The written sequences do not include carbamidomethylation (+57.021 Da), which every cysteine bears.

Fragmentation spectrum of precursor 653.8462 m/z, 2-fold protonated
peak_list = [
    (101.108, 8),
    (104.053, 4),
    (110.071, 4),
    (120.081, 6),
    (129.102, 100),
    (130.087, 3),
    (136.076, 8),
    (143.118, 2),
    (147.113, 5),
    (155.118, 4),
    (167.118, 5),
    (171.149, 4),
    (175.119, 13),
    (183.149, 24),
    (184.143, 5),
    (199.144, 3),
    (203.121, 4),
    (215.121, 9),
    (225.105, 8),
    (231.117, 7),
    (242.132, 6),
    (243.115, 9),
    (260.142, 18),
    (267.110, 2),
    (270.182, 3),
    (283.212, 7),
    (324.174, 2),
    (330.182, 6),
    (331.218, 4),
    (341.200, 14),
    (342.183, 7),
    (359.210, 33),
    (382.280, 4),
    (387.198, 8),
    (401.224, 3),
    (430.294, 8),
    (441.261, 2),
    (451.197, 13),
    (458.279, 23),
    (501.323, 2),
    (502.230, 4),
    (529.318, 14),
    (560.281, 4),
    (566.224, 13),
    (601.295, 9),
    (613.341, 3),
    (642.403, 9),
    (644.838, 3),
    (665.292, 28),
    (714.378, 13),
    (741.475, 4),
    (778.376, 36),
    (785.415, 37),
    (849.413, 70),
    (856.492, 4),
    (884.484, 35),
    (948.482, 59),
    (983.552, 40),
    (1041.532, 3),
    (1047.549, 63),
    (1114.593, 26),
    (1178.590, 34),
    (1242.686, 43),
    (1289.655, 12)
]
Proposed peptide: KMVVALVDM(ox)ER - 0.99
Chemical formula: C55H99N15O17S2; Calculated mass: 1305.6785 Da; Precursor error: -0.5 ppm; Matched intensity: 71%; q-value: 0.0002; Neutral mass: 1305.678 Da
Fragment matches:
101.108: a1
104.053: imm M
171.149: internal VV-CO
175.119: y1
199.144: internal VV
203.121: internal MV-CO
231.117: internal MV
242.132: b2-H2O
243.115: b2-NH3
260.142: b2
270.182: internal VVA
330.182: internal MVV
331.218: a3
341.200: b3-H2O
342.183: b3-NH3
359.210: b3
387.198: y3-CH4SO
401.224: internal MVVA
451.197: y3
458.279: b4
501.323: a5
529.318: b5
566.224: y4
601.295: y5-CH4SO
642.403: b6
644.838: prec-H2O^2
665.292: y5
714.378: y6-CH4SO
741.475: b7
778.376: y6
785.415: y7-CH4SO
849.413: y7
856.492: b8
884.484: y8-CH4SO
948.482: y8
983.552: y9-CH4SO
1047.549: y9
1114.593: y10-CH4SO
1178.590: y10

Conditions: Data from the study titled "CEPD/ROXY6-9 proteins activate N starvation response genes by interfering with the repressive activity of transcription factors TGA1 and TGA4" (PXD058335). Taxonomy: Arabidopsis thaliana. The digest was prepared with trypsin. Acquisition instrument: Q Exactive HF. Note that fragments of known charge are reported as if singly charged.